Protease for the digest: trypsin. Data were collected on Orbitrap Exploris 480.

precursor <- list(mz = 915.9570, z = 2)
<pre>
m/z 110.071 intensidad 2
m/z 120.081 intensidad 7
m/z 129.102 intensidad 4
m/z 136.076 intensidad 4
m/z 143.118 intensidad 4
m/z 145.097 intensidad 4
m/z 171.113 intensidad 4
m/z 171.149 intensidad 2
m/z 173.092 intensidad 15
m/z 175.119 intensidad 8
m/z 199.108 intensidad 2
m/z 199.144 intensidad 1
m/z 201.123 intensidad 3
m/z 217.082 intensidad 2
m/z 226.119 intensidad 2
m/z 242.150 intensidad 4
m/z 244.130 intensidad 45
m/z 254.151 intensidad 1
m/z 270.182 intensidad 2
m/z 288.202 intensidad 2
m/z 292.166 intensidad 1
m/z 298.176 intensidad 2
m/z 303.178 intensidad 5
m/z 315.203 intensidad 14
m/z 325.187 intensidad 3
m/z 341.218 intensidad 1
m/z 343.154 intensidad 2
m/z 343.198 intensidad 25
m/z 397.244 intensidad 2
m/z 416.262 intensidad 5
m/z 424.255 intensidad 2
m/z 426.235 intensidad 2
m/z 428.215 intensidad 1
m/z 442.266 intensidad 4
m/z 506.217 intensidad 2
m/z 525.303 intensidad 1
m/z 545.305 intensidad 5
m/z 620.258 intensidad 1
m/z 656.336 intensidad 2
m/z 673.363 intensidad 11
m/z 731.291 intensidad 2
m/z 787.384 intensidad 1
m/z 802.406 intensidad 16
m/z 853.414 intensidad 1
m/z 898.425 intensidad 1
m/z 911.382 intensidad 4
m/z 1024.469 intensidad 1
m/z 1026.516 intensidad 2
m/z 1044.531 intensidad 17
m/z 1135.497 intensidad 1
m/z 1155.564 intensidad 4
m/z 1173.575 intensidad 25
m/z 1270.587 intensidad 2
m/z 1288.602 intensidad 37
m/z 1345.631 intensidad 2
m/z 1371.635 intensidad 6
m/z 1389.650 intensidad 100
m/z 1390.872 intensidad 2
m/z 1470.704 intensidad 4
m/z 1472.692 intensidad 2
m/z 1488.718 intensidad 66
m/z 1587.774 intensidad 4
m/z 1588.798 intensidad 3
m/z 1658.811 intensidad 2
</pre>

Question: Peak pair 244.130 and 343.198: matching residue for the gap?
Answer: Taking the difference yields 99.068, in agreement with valine (V), residue mass 99.068.

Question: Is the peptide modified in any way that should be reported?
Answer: Negative.

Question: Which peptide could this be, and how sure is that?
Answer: TAAVVTDEELEQELQR
How sure: 99%
Other candidates: -

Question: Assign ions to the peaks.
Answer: 143.118 int(AV-CO); 145.097 a2; 171.113 int(AV); 171.149 int(VV-CO); 173.092 b2; 175.119 y1; 199.144 int(VV); 201.123 int(VT); 217.082 int(TD); 226.119 b3-H2O; 242.150 int(LQ); 244.130 b3; 270.182 int(AVV); 303.178 y2; 315.203 a4; 325.187 b4-H2O; 341.218 int(AAVV); 343.198 b4; 416.262 y3; 424.255 b5-H2O; 442.266 b5; 525.303 b6-H2O; 545.305 y4; 656.336 y5-NH3; 673.363 y5; 787.384 b8; 802.406 y6; 1026.516 y8-H2O; 1044.531 y8; 1155.564 y9-H2O; 1173.575 y9; 1270.587 y10-H2O; 1288.602 y10; 1371.635 y11-H2O; 1389.650 y11; 1470.704 y12-H2O; 1488.718 y12; 1587.774 y13; 1658.811 y14

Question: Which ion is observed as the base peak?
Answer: Peak m/z 1389.650 -> y11: the last 11 residues (TDEELEQELQR), charge 1+.

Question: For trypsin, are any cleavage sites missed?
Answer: Zero.

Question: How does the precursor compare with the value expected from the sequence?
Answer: -0.7 ppm, based on a calculated m/z of 915.9576.

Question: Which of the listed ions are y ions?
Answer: y1, y2, y3, y4, y5, y6, y8, y9, y10, y11, y12, y13 and y14.